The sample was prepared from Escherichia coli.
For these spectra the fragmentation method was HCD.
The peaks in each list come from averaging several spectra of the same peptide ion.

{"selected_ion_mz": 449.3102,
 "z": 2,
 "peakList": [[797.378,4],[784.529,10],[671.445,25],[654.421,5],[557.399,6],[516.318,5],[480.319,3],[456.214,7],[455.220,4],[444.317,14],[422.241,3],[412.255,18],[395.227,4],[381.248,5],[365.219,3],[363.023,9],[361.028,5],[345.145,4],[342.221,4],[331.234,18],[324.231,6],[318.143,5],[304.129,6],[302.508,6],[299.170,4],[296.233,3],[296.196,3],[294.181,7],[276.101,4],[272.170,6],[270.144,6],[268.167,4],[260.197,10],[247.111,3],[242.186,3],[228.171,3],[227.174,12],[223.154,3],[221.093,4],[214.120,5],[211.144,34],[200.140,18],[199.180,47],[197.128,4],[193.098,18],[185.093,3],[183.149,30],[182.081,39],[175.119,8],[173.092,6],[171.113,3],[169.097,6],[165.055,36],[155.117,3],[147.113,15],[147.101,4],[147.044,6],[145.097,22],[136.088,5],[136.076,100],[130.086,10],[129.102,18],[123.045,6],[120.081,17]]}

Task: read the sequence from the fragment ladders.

Precursor: m/z 449.3102; charge: 2+; neutral mass: 896.606 Da.

y series | from C-terminus | start H2O + H+ (19.018):
y1 147.113: +128.095 = K
y2 260.197: +113.084 = L/I
y3 331.234: +71.037 = A
y4 444.317: +113.083 = L/I
y5 557.399: +113.082 = L/I
y6 671.445: +114.046 = N
y7 784.529: +113.084 = L/I
From the final y ion to the whole peptide (MH+): 113.08 = L/I

The peptide LLNIIALK is the match, with a theoretical mass of 896.606 Da. The mass differences alone cannot distinguish L from I.

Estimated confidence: 0.99
Ion assignments:
- 147.113: y1
- 260.197: y2
- 331.234: y3
- 444.317: y4
- 557.399: y5
- 671.445: y6
- 784.529: y7
- 227.174: b2
- 129.102: y1-H2O
- 130.086: y1-NH3
- 242.186: y2-H2O
- 654.421: y6-NH3
- 199.180: a2
- 412.255: internal NIIA